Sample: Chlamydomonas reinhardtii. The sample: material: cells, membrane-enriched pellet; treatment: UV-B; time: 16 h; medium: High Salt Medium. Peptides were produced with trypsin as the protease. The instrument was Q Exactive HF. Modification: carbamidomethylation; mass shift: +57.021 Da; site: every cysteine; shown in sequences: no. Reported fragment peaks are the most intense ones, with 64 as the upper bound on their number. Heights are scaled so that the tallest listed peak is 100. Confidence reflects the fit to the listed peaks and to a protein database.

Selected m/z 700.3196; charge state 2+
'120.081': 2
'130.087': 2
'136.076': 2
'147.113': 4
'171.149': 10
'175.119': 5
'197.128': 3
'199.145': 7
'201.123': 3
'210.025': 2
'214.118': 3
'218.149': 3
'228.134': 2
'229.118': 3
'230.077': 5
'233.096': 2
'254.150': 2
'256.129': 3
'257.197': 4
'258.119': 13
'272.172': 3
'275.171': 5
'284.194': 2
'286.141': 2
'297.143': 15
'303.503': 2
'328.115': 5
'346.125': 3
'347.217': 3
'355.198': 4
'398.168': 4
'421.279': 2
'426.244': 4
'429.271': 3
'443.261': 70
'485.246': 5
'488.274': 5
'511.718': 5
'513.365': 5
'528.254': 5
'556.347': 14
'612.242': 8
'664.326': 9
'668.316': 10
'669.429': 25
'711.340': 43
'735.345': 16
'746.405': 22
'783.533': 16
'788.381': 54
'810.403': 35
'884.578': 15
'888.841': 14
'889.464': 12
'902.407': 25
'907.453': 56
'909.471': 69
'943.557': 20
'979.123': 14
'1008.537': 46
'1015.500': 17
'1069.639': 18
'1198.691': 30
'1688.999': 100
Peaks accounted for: 147.113: y1; 218.149: y2; 275.171: y3; 810.403: y8; 907.453: y9; 346.125: b3; 130.087: y1-NH3; 201.123: y2-NH3; 328.115: b3-H2O; 120.081: F immonium
Candidate: EDTFPGEFTTGAK - 0.90
Modified residues: none; Molecular formula: C62H90N14O23; Error: -4.1 ppm; Bond coverage: 6 of 12; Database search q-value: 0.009; Protein: Serpin domain-containing protein (CHLRE_16g679550v5, A0A2K3CV60); Location: 195-207; Precursor neutral mass: 1398.625 Da; Order not shown by the fragments: E1-T3, G6-T10